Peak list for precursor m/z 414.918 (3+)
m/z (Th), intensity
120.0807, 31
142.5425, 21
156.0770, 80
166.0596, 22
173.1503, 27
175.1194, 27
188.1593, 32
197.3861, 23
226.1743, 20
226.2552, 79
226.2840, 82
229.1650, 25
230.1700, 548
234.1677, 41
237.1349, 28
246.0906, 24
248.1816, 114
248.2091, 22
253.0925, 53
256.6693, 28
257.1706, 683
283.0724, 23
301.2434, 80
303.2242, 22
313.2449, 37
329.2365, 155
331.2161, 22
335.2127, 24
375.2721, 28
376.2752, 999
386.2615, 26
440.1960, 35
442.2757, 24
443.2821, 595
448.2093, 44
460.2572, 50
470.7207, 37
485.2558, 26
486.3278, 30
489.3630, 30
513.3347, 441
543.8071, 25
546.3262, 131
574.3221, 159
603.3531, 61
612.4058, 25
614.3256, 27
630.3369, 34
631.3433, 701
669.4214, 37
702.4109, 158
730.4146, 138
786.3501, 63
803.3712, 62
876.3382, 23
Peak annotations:
- 376.2752: y1 +K[TMT6plex]
- 513.3347: y2 +H
- 257.1706: y2^2
- 612.4058: y3 +V
- 669.4214: y4 +G
- 335.2127: y4^2
- 329.2365: b1 +[TMT6plex]-V
- 443.2821: b2 +N
- 574.3221: b3 +M
- 631.3433: b4 +G
- 730.4146: b5 +V
- 301.2434: a1
- 546.3262: a3
- 237.1349: int(VH)
- 246.0906: int(NM)
- 230.1700: cleaved tag
Assignment: [TMT6plex]-VNMGVHK[TMT6plex] (99%)
Intensity explained: 75% | Bond coverage: 6 of 6 | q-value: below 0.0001 | From protein: Protein FAM91A1 (FAM91A1, Q658Y4) | Residues: 632-638 | Taxon: Homo sapiens

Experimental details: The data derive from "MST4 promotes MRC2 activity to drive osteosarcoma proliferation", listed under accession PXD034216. Organism of origin: Homo sapiens. Recorded for this sample: strain: SaOS-2; material: osteosarcoma cells; tmt mix: MST4 overexpression and empty vector control, three replicates each. Protease for the digest: trypsin. Setup: Orbitrap Fusion, HCD.